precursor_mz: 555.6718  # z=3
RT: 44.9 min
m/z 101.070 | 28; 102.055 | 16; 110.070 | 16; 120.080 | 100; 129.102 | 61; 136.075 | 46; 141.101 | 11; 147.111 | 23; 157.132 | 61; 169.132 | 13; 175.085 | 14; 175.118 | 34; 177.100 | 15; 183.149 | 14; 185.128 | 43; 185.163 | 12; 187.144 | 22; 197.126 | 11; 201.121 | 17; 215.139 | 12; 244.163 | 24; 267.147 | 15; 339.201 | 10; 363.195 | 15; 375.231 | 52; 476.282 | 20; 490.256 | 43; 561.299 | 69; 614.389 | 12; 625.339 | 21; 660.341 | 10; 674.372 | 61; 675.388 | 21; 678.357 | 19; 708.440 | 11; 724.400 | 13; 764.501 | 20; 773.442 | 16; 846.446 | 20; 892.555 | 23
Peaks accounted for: 175.118 y1+, 375.231 y3+, 490.256 y4+, 561.299 y5+, 674.372 y6+, 773.442 y7+, 185.128 b2+, 764.501 b7+, 892.555 b8+, 675.388 y12-H2O++, 157.132 a2+, 201.121 int. SL, 339.201 int. PLQ, 101.070 imm(Q)
Sequence: ALIKPLQQVLAN[Deamidated]SLR (0.99)
Backbone bonds with an ion: 8 of 14
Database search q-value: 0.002
Order taken from the database: A1-L2, I3-Q7, S13-L14

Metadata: This one is from Arabidopsis thaliana. Percoll-gradient nuclei isolation from seedlings; nuclear proteins stacked in SDS-PAGE gel, in-gel trypsin digestion; nanoAcquity nanoLC coupled to Q Exactive Plus, data-dependent acquisition, label-free XIC quantification (Proline). Sample conditions: strain: Col-0; material: seedling nuclei; time: 15-day-old seedlings; medium: MS medium with 1% sucrose; extract: nuclear protein extract. Digested with trypsin. Recorded on Q Exactive Plus.